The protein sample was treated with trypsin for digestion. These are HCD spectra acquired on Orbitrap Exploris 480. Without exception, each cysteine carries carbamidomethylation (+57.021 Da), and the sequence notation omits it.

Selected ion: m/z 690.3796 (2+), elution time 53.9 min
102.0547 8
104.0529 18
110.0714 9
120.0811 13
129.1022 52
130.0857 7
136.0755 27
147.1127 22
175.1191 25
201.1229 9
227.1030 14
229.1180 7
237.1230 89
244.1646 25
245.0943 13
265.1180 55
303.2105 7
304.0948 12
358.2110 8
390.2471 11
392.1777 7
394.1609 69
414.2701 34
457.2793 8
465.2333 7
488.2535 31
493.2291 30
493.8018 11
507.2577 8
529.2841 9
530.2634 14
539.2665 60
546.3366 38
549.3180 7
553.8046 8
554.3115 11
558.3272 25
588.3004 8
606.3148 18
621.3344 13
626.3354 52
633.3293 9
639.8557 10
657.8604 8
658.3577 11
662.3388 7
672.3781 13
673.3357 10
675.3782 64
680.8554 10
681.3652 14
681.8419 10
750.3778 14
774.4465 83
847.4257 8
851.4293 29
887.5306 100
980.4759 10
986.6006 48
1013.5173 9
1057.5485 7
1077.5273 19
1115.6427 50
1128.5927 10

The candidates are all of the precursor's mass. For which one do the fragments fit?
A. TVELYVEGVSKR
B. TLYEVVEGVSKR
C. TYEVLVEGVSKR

Choice C, TYEVLVEGVSKR.

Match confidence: almost certain
Annotated peaks: {"102.0547": "imm E", "136.0755": "imm Y", "175.1191": "y1", "201.1229": "EV-CO internal", "229.1180": "EV internal", "237.1230": "a2", "265.1180": "b2", "303.2105": "y2", "390.2471": "y3", "394.1609": "b3", "465.2333": "a4", "493.2291": "b4", "493.8018": "y9++", "546.3366": "y5", "549.3180": "y10-H2O++", "558.3272": "y10++", "588.3004": "b5-H2O", "606.3148": "b5", "639.8557": "y11++", "658.3577": "y6-NH3", "675.3782": "y6", "774.4465": "y7", "887.5306": "y8", "986.6006": "y9", "1115.6427": "y10"}